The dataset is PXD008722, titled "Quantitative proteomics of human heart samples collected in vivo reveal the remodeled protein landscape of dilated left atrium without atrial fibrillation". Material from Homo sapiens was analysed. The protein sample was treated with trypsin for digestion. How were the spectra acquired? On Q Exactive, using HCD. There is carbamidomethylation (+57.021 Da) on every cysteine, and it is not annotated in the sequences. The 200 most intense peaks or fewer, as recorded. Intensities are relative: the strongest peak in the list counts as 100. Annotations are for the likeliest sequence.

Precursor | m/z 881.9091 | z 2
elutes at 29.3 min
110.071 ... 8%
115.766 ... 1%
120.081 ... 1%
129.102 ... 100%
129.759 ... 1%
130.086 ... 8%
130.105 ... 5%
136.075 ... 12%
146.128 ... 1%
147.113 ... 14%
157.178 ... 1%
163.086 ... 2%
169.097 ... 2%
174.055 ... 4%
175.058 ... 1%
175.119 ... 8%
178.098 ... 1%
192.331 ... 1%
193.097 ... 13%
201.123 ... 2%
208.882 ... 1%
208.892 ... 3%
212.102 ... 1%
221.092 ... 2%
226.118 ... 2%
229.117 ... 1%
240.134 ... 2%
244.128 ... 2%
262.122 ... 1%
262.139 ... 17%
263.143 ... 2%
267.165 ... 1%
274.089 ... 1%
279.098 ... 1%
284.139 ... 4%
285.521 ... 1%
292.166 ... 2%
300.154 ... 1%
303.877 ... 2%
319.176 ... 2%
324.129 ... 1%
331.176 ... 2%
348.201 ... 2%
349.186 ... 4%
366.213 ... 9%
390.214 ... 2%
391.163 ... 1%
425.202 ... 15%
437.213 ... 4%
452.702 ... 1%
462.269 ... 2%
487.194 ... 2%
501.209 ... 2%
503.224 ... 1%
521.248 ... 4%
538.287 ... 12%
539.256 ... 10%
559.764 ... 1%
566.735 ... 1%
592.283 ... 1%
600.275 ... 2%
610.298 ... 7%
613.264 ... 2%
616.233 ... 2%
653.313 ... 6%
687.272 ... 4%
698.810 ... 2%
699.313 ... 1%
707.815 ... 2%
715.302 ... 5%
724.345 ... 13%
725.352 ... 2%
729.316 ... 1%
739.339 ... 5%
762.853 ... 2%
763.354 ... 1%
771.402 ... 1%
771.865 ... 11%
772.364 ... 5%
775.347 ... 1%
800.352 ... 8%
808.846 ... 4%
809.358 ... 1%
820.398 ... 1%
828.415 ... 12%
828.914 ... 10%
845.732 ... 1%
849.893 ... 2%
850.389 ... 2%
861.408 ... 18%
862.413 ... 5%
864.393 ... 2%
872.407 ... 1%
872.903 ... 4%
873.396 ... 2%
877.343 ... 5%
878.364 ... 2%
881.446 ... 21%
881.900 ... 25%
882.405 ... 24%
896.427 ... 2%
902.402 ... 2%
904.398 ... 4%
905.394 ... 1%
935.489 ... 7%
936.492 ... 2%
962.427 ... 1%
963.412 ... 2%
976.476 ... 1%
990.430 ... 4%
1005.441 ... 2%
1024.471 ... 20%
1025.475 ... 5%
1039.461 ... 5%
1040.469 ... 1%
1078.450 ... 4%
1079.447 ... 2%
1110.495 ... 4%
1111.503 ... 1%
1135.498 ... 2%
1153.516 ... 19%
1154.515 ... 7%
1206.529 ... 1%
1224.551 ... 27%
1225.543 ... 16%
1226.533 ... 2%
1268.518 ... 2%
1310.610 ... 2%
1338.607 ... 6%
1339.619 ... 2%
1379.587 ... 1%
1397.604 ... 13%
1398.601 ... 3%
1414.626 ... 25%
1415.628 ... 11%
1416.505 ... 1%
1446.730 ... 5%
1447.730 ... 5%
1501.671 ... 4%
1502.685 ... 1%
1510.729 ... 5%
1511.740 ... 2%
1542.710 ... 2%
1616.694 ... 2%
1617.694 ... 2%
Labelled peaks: [(110.071, "immonium H"), (129.102, "y1-H2O+"), (130.086, "y1-NH3+"), (130.105, "y1-H2O+ isotope"), (136.075, "immonium Y"), (147.113, "y1+"), (193.097, "a2+"), (201.123, "internal DI-CO"), (221.092, "b2+"), (229.117, "internal DI"), (244.128, "y2-H2O+"), (262.139, "y2+"), (263.143, "y2+ isotope"), (279.098, "internal YD"), (292.166, "internal YK"), (300.154, "internal ADI"), (319.176, "internal KW(kyn)"), (324.129, "internal HAD"), (331.176, "b3-H2O+"), (349.186, "b3+"), (390.214, "internal KW(kyn)A"), (391.163, "internal W(kyn)AE"), (425.202, "y3+"), (437.213, "internal HADI"), (487.194, "internal YHAD"), (501.209, "internal AEYH"), (521.248, "b4-H2O+"), (538.287, "y4+"), (539.256, "b4+"), (592.283, "b5-H2O+"), (610.298, "b5+"), (613.264, "b10++"), (653.313, "y5+"), (698.810, "y11-H2O++"), (699.313, "y11-H2O++ isotope"), (707.815, "y11++"), (724.345, "y6+"), (725.352, "y6+ isotope"), (739.339, "b6+"), (762.853, "y12-H2O++"), (763.354, "y12-H2O++ isotope"), (771.865, "y12++"), (772.364, "y12++ isotope"), (808.846, "b13++"), (861.408, "y7+"), (862.413, "y7+ isotope"), (872.903, "prec-H2O++"), (881.900, "prec++"), (882.405, "prec++ isotope"), (902.402, "b7+"), (1024.471, "y8+"), (1025.475, "y8+ isotope"), (1039.461, "b8+"), (1040.469, "b8+ isotope"), (1110.495, "b9+"), (1111.503, "b9+ isotope"), (1135.498, "y9-H2O+"), (1153.516, "y9+"), (1154.515, "y9+ isotope"), (1206.529, "y10-H2O+"), (1224.551, "y10+"), (1310.610, "a11+"), (1338.607, "b11+"), (1339.619, "b11+ isotope"), (1397.604, "y11-NH3+"), (1398.601, "y11-NH3+ isotope"), (1414.626, "y11+"), (1415.628, "y11+ isotope"), (1501.671, "b12+"), (1502.685, "b12+ isotope"), (1542.710, "y12+"), (1616.694, "b13+"), (1617.694, "b13+ isotope")]
Proposed sequence: GYKW(kyn)AEYHADIYDK
Estimated confidence: 0.90
Modifications: oxidation to kynurenine on W4
Precursor mass error: +2.2 ppm
Share of listed intensity explained: 71%
Cleavages seen: 12 of 13
From protein: 14 kDa phosphohistidine phosphatase (PHPT1, Q9NRX4)
Protein positions: 46-59
Organism: Homo sapiens
Measured neutral mass: 1761.804 Da